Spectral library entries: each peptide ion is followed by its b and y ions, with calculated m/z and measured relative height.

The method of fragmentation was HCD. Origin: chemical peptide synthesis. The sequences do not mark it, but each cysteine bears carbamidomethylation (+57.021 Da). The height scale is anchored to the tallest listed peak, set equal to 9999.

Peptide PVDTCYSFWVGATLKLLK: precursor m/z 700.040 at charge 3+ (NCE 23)
147.1128 [497] y1
197.1284 [3503] b2
260.1969 [261] y2
312.1554 [954] b3
373.2809 [326] y3
393.7760 [231] y7^2
413.2031 [400] b4
422.2867 [1194] y8^2
471.8210 [1319] y9^2
564.8606 [475] y10^2
638.3948 [370] y11^2
715.5076 [316] y6
786.5447 [786] y7
843.5662 [4824] y8
893.9816 [1528] y15^2
919.9609 [392] b16^2
942.6346 [1418] y9
951.4951 [9999] y16^2
970.3975 [1614] b8
1001.0294 [2070] y17^2
1156.4768 [1249] b9

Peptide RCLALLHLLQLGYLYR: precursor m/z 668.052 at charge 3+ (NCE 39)
175.1190 [2295] y1
338.1823 [348] y2
432.7473 [3986] b7^2
489.2893 [1533] b8^2
501.2602 [688] b4
545.8313 [316] b9^2
614.3443 [3108] b5
671.3511 [2030] y5
694.9061 [261] y11^2
727.4283 [9999] b6
784.4352 [1943] y6
864.4872 [828] b7
912.4938 [2235] y7
1025.5779 [3559] y8
1138.6619 [1565] y9

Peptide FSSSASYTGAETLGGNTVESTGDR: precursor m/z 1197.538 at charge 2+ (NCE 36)
175.1190 [5322] y1
235.1077 [1656] b2
322.1397 [801] b3
347.1674 [2162] y3
448.2150 [1455] y4
480.2089 [1187] b5
535.2471 [5112] y5
664.2897 [2734] y6
763.3581 [1732] y7
864.4058 [965] y8
1035.4701 [3161] y10
1092.4916 [9999] y11
1205.5757 [3601] y12
1306.6233 [5297] y13
1435.6659 [3672] y14
1506.7030 [1424] y15
1563.7245 [5995] y16
1664.7722 [3596] y17
1827.8356 [1075] y18

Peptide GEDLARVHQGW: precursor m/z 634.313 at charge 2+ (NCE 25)
187.0713 [494] b2
205.0972 [1164] y1
262.1186 [550] y2
302.0983 [1297] b3
390.1772 [1883] y3
415.1823 [527] b4
427.2250 [260] y7^2
439.7276 [1172] b8^2
483.7670 [1749] y8^2
486.2195 [314] b5
503.7569 [9999] b9^2
527.2361 [1673] y4
532.2676 [4958] b10^2
541.2805 [3672] y9^2
605.8018 [219] y10^2
626.3045 [3105] y5
642.3206 [884] b6
741.3890 [1664] b7
782.4056 [823] y6
853.4427 [1489] y7
878.4479 [6825] b8
966.5268 [465] y8
1006.5065 [533] b9
1063.5280 [274] b10
1081.5537 [1083] y9

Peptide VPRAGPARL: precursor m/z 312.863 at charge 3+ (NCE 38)
132.1019 [1338] y1
288.2030 [1623] y2
325.1927 [2208] b7^2
359.2401 [3933] y3
370.7299 [1410] y7^2
419.2563 [5981] y8^2
456.2929 [1643] y4
513.3143 [4184] y5
584.3515 [9999] y6

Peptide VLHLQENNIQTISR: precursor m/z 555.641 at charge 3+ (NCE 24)
175.1190 [592] y1
213.1598 [383] b2
238.6450 [70] y4^2
262.1510 [767] y2
302.6743 [481] y5^2
350.2187 [342] b3
359.2163 [326] y6^2
360.7056 [99] b6^2
375.2350 [912] y3
417.7271 [264] b7^2
463.3027 [240] b4
474.7485 [3510] b8^2
476.2827 [4267] y4
531.2905 [1770] b9^2
591.3613 [536] b5
595.3198 [121] b10^2
604.3413 [9999] y5
645.8437 [184] b11^2
717.4254 [978] y6
720.4039 [429] b6
726.8813 [96] y12^2
783.4233 [555] y13^2
831.4683 [216] y7
834.4468 [704] b7
948.4897 [5034] b8
1061.5739 [796] b9

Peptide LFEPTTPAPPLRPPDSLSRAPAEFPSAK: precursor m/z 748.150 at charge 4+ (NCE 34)
147.1128 [2944] y1
218.1499 [2922] y2
261.1598 [8857] b2
305.1819 [291] y3
390.2024 [1445] b3
402.2347 [3881] y4
549.3031 [1382] y5
678.3457 [471] y6
679.3690 [1058] y19^3
680.8646 [3381] y13^2
689.3505 [424] b6
711.7199 [8359] y20^3
735.3989 [1505] y21^3
749.3828 [892] y7
767.7499 [9999] y22^3
801.4324 [3964] y23^3
835.1150 [860] y24^3
867.4659 [3835] y25^3
915.4935 [464] b17^2
917.4727 [893] y9
959.0095 [472] b18^2
959.5029 [457] y27^3
1067.0762 [4116] y20^2
1102.5947 [1477] y21^2
1151.1211 [6118] y22^2
1201.6450 [862] y23^2
1252.1688 [632] y24^2

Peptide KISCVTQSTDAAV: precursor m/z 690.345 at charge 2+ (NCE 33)
118.0863 [4817] y1
189.1234 [9999] y2
242.1863 [2014] b2
260.1605 [680] y3
329.2183 [1363] b3
345.1862 [831] b6^2
409.2155 [1109] b7^2
452.7315 [2322] b8^2
476.2351 [383] y5
489.2490 [1964] b4
560.7688 [3822] b10^2
588.3174 [8765] b5
596.2874 [1226] b11^2
631.8059 [544] b12^2
689.3651 [4353] b6
817.4236 [6426] b7
904.4557 [2399] b8
1005.5034 [827] b9
1120.5303 [5024] b10
1191.5674 [2542] b11
1262.6045 [970] b12